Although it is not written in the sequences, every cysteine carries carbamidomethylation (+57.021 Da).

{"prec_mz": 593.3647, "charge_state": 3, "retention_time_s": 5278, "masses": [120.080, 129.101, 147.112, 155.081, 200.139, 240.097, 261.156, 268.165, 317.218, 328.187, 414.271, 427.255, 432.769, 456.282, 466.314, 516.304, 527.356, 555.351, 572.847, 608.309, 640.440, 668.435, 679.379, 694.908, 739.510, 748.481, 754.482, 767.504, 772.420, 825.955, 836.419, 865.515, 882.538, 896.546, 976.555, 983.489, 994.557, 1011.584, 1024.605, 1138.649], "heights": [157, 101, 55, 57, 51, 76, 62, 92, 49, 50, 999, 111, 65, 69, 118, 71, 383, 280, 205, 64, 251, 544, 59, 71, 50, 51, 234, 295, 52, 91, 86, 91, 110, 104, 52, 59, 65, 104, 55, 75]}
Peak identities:
| m/z | ion |
|---|---|
| 147.11 | y1 +K |
| 317.22 | y3 +GI |
| 414.27 | y4 +P |
| 527.36 | y5 +I |
| 640.44 | y6 +I |
| 754.48 | y7 +N |
| 882.54 | y8 +Q |
| 1011.58 | y9 +E |
| 456.28 | b4 |
| 555.35 | b5 +V |
| 668.44 | b6 +L |
| 767.50 | b7 +V |
| 896.55 | b8 +E |
| 1024.61 | b9 +Q |
| 1138.65 | b10 +N |
| 129.10 | y1-H2O |
| 865.52 | y8-NH3 |
| 994.56 | y9-NH3 |
| 739.51 | a7 |
| 155.08 | internal-PG |
| 268.17 | internal-IPG |
| 328.19 | internal-IVD |
| 427.26 | internal-IVDV |
Peptide matches:
#1 KIVDVLVEQNIIPGIK [very high]
Modified residues: none
Formula: C82H144N20O23
Mass error: +0.5 ppm
Share of listed intensity explained: 75%
Bond coverage: 11 of 15
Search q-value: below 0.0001
Observed mass: 1777.072 Da
Likely co-fragmented peptide: LRPVPGKPADLPFFDLM[Oxidation]SIGGK [z=4] - y3 261.16, b4 466.31, y6 608.31, b7 748.48, y8 836.42, y9 983.49

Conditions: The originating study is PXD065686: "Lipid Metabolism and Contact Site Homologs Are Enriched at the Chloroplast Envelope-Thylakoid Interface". The sample is from Lathyrus oleraceus. The enzyme used for digestion was trypsin. Measurements were performed with Orbitrap Eclipse as the instrument.